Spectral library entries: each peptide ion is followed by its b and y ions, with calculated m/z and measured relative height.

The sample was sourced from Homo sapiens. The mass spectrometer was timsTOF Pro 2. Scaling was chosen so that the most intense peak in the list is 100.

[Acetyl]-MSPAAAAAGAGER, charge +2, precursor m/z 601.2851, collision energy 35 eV
358.143 14.49 b3
361.183 36.23 y3
429.180 100.00 b4
489.242 81.15 y5
500.217 72.46 b5
560.279 89.84 y6
571.254 34.79 b6
631.316 68.12 y7
702.353 91.31 y8
773.390 71.00 y9
844.427 88.43 y10
941.480 14.49 y11
1028.512 50.73 y12

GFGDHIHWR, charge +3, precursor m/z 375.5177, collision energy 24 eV
306.174 83.11 y4²⁺
361.198 35.21 y2
374.704 77.44 y5²⁺
432.217 91.55 y6²⁺
460.728 14.09 y7²⁺
498.257 100.00 y3
611.341 80.27 y4

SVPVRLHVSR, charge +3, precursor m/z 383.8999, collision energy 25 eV
249.643 36.99 y4²⁺
262.151 24.85 y2
361.219 6.93 y3
384.235 33.52 y6²⁺
433.770 60.11 y7²⁺
482.296 100.00 y8²⁺
498.278 28.91 y4
611.362 54.35 y5
789.473 27.17 b7

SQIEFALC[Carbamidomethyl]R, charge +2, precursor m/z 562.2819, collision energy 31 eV
216.098 58.69 b2
335.150 10.09 y2
448.234 23.85 y3
519.271 25.68 y4
605.293 53.22 b5
666.339 100.00 y5
795.382 52.29 y6
908.466 35.79 y7

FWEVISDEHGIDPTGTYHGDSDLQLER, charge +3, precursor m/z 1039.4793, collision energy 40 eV
463.198 91.80 b3
562.266 75.39 b4
585.281 44.26 y10²⁺
658.388 36.06 y5
666.813 86.87 y11²⁺
675.350 57.37 b5
745.847 57.37 y13²⁺
844.897 39.36 y15²⁺
860.447 16.39 y7
987.464 52.44 y18²⁺
1055.993 86.87 y19²⁺
1120.514 60.64 y20²⁺
1178.028 34.42 y21²⁺
1221.544 42.63 y22²⁺
1278.086 16.39 y23²⁺
1313.616 55.76 b11
1327.620 37.70 y24²⁺
1392.141 100.00 y25²⁺
1591.735 45.90 y14

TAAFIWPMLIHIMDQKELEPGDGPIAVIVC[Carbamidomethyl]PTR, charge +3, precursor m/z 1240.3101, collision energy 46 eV
504.282 11.21 b5
1070.060 25.24 b18²⁺
1182.666 19.63 y11
1269.132 28.03 b22²⁺
1288.154 100.00 y23²⁺
1451.767 10.28 y14
1515.285 45.80 y27²⁺
1525.806 10.28 b13

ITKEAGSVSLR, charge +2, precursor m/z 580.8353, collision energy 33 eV
375.235 43.51 y3
472.277 41.21 b4
474.303 63.38 y4
543.314 17.55 b5
561.336 41.21 y5
600.335 19.85 b6
618.357 100.00 y6
689.394 90.09 y7
818.437 43.51 y8
946.532 56.49 y9
986.552 18.32 b10
1047.579 29.76 y10

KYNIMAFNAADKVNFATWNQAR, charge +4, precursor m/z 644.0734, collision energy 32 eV
488.258 46.24 y4
674.337 100.00 y5
721.370 12.50 b6
775.385 60.01 y6
846.422 12.50 y7
993.490 27.49 y8
1206.601 18.75 y10

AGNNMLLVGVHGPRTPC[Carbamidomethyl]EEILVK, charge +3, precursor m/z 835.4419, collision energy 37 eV
243.109 33.33 b3
357.152 36.28 b4
359.265 36.28 y3
472.349 26.46 y4
488.192 71.58 b5
601.276 22.55 b6
601.392 33.33 y5
671.363 23.54 y11²⁺
699.874 59.81 y12²⁺
714.360 19.60 b7
768.404 19.60 y13²⁺
817.938 79.39 y14²⁺
846.448 53.91 y15²⁺
895.983 83.35 y16²⁺
952.525 44.12 y17²⁺
987.518 21.57 y8
1009.067 100.00 y18²⁺
1016.988 23.54 b19²⁺
1073.530 39.21 b20²⁺
1074.587 12.74 y19²⁺
1088.566 42.16 y9
1130.072 20.59 b21²⁺
1131.609 32.35 y20²⁺
1188.630 9.80 y21²⁺
1398.741 21.57 y12

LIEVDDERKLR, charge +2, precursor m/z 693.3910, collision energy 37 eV
288.203 40.62 y2
356.218 60.94 b3
416.298 65.62 y3
455.286 42.19 b4
570.313 39.06 b5
572.399 67.19 y4
685.340 31.25 b6
701.442 100.00 y5
816.469 32.81 y6
931.496 32.81 y7
970.484 17.19 b8
1159.607 71.88 y9
1211.663 79.69 b10

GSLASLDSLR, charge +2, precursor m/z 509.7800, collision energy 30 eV
258.145 16.58 b3
288.203 42.99 y2
329.182 10.88 b4
375.235 34.72 y3
416.214 6.74 b5
490.262 44.04 y4
603.346 82.91 y5
644.325 5.70 b7
690.378 100.00 y6
761.415 74.07 y7
874.499 5.70 y8

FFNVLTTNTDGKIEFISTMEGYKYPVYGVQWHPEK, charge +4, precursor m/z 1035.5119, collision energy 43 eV
295.144 15.38 b2
409.187 100.00 b3
508.255 61.52 b4
572.283 15.38 y9²⁺
621.340 55.37 b5
670.343 15.38 y11²⁺
696.346 78.47 y5
751.875 39.99 y12²⁺
925.965 55.37 y15²⁺
937.478 81.54 b8
980.495 15.38 y8
1038.526 61.52 b9
1056.006 44.60 y17²⁺
1106.530 33.84 y18²⁺
1173.570 70.75 b21²⁺
1206.588 67.68 y20²⁺
1242.627 15.38 y10
1339.679 38.45 y11
1502.743 32.30 y12
1630.838 16.92 y13

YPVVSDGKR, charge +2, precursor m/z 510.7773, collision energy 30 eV
261.123 13.64 b2
360.192 13.64 b3
360.235 27.27 y3
475.262 16.88 y4
562.294 38.31 y5
661.319 16.24 b6
661.363 100.00 y6
760.431 36.35 y7
857.484 20.78 y8